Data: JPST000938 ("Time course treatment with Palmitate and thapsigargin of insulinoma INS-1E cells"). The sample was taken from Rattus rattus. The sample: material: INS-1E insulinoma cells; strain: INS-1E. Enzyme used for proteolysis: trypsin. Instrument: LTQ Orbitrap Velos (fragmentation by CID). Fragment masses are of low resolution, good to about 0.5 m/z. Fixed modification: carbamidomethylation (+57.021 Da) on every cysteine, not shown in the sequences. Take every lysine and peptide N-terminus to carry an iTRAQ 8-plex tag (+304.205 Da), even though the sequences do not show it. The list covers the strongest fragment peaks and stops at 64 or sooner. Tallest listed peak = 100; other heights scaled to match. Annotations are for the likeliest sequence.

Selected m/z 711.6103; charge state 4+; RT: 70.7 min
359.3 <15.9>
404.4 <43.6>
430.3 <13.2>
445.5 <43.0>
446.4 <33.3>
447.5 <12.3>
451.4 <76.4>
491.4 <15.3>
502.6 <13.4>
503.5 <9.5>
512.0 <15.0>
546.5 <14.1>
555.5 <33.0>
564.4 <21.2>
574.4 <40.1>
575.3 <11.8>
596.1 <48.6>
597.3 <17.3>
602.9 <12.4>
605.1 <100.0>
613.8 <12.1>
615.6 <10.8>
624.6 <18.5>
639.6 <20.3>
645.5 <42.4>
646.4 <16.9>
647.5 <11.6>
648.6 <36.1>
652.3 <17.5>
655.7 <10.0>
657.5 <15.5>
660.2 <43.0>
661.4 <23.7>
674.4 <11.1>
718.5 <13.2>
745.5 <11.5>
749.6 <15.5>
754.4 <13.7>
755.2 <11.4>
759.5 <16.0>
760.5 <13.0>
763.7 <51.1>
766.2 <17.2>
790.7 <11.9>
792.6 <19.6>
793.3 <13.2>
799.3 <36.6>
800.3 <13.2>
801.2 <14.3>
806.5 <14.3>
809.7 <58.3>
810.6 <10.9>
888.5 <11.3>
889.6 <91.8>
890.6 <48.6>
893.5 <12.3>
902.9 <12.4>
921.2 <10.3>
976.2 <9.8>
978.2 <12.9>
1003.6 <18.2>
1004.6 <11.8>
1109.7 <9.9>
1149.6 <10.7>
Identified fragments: 359.3 (y3 +ALR), 446.4 (y4 +S), 574.4 (y5 +Q), 645.5 (y6 +A), 792.6 (y7 +F), 889.6 (y8 +P), 445.5 (y8 2+), 1003.6 (y9 +N), 502.6 (y9 2+), 624.6 (y11 2+ +DE), 660.2 (y12 2+ +A), 766.2 (y14 2+ +LV), 809.7 (y15 2+ +S), 902.9 (y17 2+ +SV), 976.2 (y18 2+ +M(+15.99)), 404.4 (b1 +V), 491.4 (b2 +S), 749.6 (b5 +NSG), 806.5 (b6 +G), 893.5 (b7 +S), 763.7 (b13 2+), 799.3 (b14 2+ +A), 921.2 (b16 2+ +DE), 978.2 (b17 2+ +N), 674.4 (b4-H2O), 447.5 (y4 13C), 575.3 (y5 13C), 646.4 (y6 13C), 890.6 (y8 13C), 1004.6 (y9 13C)
Sequence: VSNSGGSM(+15.99)SVSLVADENPFAQSALR
How sure: high, 99%
Elemental formula: C112[13C]7H195N34[15N]O43S
Monoisotopic mass: 2842.4074 Da
Mass error: +1.7 ppm
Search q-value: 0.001
From protein: Gelsolin (Gsn, Q68FP1)
Position in protein: 301-325
Stretches of unproven order: N3-G5, S9-V10, L12-V13, D15-E16, A23-R25